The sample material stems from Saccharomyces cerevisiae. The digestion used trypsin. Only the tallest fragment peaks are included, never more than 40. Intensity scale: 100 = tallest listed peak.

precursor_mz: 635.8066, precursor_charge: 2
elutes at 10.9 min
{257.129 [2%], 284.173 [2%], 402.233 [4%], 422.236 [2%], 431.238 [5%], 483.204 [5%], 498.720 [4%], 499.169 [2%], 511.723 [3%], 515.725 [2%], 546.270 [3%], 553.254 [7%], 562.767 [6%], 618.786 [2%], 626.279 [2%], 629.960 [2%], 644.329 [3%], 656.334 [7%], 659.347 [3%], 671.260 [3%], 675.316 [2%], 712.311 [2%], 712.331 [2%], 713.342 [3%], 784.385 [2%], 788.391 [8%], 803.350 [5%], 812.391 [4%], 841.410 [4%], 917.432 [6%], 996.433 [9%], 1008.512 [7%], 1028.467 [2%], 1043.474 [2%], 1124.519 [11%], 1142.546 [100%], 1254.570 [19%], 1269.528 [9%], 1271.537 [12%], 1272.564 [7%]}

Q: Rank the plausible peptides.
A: GAPQEEIDFHK 0.99

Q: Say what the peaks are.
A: 284.173: y2+, 431.238: y3+, 483.204: b5+, 546.270: y4+, 562.767: b10++, 659.347: y5+, 712.311: internal PQEEID, 788.391: y6+, 917.432: y7+, 1028.467: y8-NH3+, 1124.519: b10+, 1142.546: y9+

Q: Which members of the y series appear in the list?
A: y2, y3, y4, y5, y6, y7 and y9.

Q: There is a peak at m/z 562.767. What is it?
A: The m/z 562.767 peak is b10++, meaning the first 10 residues (GAPQEEIDFH), charge 2+.